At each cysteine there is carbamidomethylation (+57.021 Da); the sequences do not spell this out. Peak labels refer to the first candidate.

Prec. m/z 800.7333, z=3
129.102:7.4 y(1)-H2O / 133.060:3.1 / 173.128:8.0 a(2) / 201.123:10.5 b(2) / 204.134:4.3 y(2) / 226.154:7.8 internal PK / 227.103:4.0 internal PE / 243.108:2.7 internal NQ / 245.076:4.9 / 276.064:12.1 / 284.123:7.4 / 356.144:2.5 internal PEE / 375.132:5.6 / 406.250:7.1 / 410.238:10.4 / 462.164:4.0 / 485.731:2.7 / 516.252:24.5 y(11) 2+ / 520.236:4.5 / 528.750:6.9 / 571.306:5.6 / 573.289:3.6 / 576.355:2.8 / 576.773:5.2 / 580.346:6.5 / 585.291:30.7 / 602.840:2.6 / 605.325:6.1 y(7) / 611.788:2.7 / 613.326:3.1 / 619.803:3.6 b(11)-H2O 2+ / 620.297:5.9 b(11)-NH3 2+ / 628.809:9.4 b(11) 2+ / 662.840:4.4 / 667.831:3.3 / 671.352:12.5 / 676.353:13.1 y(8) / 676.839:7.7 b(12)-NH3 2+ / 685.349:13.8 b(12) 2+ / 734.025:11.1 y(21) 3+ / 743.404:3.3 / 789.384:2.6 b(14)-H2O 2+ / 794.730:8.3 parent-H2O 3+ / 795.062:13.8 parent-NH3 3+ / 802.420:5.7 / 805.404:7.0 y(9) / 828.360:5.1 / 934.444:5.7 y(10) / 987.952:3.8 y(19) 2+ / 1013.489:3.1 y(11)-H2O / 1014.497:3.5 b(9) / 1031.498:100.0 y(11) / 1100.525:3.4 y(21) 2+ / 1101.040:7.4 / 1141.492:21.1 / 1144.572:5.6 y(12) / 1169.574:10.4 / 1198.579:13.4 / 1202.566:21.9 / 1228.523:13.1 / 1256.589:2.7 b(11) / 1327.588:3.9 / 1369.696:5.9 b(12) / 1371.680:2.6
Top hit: LSPKDSEKENQIPEEAGSSGLGK
Posterior probability: 90%
Chemical formula: C100H166N28O40 | Calculated monoisotopic mass: 2399.1816 Da | Intensity explained: 54% | Organism: Homo sapiens | Residues whose order the peaks leave open: L1-S2, P3-K4, D5-E9, N10-Q11, G17-L21, G22-K23

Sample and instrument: Species sampled: Homo sapiens. Conditions of this sample: extract: whole proteome; method: triplex SILAC (light/medium/heavy), basic reversed-phase fractionation, Q Exactive; silac mix: light lenalidomide 1 uM, medium lenalidomide 10 uM, heavy DMSO; fraction: 11. Digested with trypsin. The experiment used HCD for fragmentation.